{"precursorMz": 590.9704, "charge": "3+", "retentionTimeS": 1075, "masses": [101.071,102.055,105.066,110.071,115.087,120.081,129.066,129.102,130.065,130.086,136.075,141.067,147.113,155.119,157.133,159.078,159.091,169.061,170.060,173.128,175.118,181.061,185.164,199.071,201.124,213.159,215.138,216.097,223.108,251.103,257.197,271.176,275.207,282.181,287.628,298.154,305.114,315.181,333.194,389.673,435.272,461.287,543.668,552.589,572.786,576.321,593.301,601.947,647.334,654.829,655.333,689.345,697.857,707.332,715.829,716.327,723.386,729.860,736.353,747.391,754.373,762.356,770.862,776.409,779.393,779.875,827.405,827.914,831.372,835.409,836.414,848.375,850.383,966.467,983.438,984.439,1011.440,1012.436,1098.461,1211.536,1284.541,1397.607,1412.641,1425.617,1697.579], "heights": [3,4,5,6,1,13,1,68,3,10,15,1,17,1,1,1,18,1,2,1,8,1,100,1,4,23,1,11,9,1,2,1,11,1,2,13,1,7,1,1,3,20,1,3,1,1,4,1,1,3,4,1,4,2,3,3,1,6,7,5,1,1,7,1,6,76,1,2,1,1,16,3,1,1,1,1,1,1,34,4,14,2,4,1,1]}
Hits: {"VISYWRNEFDWKK": "almost certain"}
Modified residues: none
Error: +0.2 ppm
Backbone bonds with an ion: 9 of 12
Protein: Epoxide hydrolase 1 (EPHX1, P07099)
Measured neutral mass: 1769.889 Da
Identified fragments: 102.055 immonium E, 120.081 immonium F, 129.102 y1-H2O, 130.086 y1-NH3, 136.075 immonium Y, 147.113 y1, 159.091 immonium W, 173.128 int. IS-CO, 185.164 a2, 201.124 int. IS, 213.159 b2, 223.108 int. SY-CO, 251.103 int. SY, 257.197 y2-H2O, 275.207 y2, 282.181 b3-H2O, 315.181 int. WK, 461.287 y3, 654.829 y9 2+, 655.333 y9 2+ M+1, 723.386 y5, 736.353 y10 2+, 770.862 y11-H2O 2+, 779.875 y11 2+, 827.405 y12-H2O 2+, 827.914 y12-NH3 2+, 836.414 y12 2+, 966.467 y7

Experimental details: Sample organism: Homo sapiens. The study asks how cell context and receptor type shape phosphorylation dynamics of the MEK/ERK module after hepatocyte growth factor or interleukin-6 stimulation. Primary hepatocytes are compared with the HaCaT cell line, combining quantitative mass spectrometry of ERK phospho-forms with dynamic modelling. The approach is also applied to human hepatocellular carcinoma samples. The peptides result from digestion with trypsin. Fragmentation = HCD.